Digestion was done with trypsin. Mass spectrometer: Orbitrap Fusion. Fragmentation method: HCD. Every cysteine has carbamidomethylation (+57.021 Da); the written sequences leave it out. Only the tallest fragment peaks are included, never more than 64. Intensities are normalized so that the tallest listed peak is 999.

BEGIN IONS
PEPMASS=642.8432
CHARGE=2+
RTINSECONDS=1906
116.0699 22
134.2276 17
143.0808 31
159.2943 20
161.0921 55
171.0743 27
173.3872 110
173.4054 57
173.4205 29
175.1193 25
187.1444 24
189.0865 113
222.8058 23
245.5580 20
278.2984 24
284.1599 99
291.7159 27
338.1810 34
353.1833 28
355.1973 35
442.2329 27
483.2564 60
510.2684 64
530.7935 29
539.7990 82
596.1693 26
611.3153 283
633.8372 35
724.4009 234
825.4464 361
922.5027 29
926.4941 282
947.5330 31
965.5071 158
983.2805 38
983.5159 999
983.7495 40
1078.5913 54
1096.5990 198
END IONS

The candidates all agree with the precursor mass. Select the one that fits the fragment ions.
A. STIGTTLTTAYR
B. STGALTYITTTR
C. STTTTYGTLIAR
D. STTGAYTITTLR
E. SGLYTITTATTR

A
Matching b and y ions: 10 for A, 3 for B, 3 for C, 3 for D and 1 for E.

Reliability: 99%
Peak assignments: 161.09 a2, 171.07 b2-H2O, 175.12 y1, 189.09 b2, 284.16 b3-H2O, 338.18 y2, 442.23 b5-H2O, 483.26 y9-H2O++, 510.27 y4, 539.80 y10-H2O++, 611.32 y5, 633.84 p-H2O++, 724.40 y6, 825.45 y7, 926.49 y8, 965.51 y9-H2O, 983.52 y9, 1078.59 y10-H2O, 1096.60 y10